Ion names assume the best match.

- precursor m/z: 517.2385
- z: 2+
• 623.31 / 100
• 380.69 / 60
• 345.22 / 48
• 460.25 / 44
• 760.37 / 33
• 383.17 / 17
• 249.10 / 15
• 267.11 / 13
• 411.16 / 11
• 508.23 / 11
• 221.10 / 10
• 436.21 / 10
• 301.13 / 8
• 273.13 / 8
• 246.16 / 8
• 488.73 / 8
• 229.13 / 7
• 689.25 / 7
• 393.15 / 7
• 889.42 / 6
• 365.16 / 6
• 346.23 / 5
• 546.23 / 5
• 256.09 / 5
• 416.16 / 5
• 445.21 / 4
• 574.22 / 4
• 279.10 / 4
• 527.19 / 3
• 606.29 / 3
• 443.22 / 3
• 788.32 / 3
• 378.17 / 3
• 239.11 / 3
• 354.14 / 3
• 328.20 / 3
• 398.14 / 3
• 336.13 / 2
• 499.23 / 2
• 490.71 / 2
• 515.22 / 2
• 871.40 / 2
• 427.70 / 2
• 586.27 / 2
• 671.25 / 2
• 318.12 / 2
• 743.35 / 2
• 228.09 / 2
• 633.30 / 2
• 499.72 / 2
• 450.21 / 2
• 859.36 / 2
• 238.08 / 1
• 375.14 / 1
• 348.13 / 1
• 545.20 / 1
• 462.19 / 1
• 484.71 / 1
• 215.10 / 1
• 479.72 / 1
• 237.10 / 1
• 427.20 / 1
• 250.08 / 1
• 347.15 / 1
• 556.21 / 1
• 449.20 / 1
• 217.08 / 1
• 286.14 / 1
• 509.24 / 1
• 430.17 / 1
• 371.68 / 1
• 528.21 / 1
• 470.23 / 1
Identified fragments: none made
Best hit: no confident match
Observed mass: 1032.462 Da

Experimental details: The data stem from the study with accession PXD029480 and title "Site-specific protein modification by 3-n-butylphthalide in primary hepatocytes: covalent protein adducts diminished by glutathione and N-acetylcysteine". Sample origin: Rattus norvegicus. The study compares the hepatotoxicity of 3-n-butylphthalide and its major metabolites in primary human and rat hepatocytes, and maps covalent protein adducts formed by the reactive metabolite 3-OH-NBP. It also tests whether glutathione or N-acetylcysteine reduces these adducts. The single deposited run appears to be a control sample from rat hepatocytes. Proteins were subjected to digestion with trypsin. Acquisition instrument: Q Exactive HF-X.